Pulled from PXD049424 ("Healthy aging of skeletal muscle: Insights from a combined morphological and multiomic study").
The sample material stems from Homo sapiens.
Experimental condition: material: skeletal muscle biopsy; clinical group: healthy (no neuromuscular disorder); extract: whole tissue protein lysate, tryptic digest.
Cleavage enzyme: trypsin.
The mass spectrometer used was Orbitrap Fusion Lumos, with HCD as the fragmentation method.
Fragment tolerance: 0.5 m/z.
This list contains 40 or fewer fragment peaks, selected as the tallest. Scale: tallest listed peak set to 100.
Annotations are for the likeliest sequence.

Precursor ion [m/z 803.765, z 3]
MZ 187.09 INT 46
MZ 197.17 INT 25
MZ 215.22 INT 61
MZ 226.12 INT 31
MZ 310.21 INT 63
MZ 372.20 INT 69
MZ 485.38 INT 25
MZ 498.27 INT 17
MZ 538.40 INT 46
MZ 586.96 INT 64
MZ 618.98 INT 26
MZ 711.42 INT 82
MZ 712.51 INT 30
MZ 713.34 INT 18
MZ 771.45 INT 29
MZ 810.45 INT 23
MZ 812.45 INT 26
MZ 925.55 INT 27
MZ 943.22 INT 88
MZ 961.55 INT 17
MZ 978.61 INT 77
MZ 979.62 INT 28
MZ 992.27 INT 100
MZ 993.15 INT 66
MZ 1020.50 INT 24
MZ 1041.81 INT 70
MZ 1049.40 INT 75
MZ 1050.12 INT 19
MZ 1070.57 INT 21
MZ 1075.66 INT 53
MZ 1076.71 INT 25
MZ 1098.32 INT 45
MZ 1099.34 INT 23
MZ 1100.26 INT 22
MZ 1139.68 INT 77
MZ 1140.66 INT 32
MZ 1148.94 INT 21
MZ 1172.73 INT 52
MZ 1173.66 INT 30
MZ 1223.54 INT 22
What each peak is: 372.20 [y3]; 485.38 [y4]; 711.42 [y6]; 810.45 [y7]; 978.61 [y9]; 1075.66 [y10]; 538.40 [y10^2+]; 1172.73 [y11]; 586.96 [y11^2+]; 992.27 [y17^2+]; 1041.81 [y18^2+]; 1098.32 [y19^2+]; 1148.94 [y20^2+]; 215.22 [b2]; 812.45 [b7]; 1070.57 [b9]; 961.55 [y9-17]; 943.22 [y17-98^2+]; 197.17 [b2-18]; 310.21 [b3-18]; 618.98 [b11-98^2+]; 187.09 [a2]; 1139.68 [b10-98 or y20-18^2+]; 771.45 [parent-98^3+]; 712.51 [y6 M+1]; 979.62 [y9 M+1]; 1076.71 [y10 M+1]; 1173.66 [y11 M+1]
Sequence: ITIVTQREES(+79.97)PPPAVPEIPKK (confidence 0.98)
Modifications: phosphorylation on S10
Theoretical neutral mass: 2408.2716 Da
Share of listed intensity explained: 78%
Backbone bonds with an ion: 13 of 20
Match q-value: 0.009
Source protein: Titin (TTN, Q8WZ42)
Order not shown by the fragments: T5-R7, P13-A14, P16-E17, P19-K21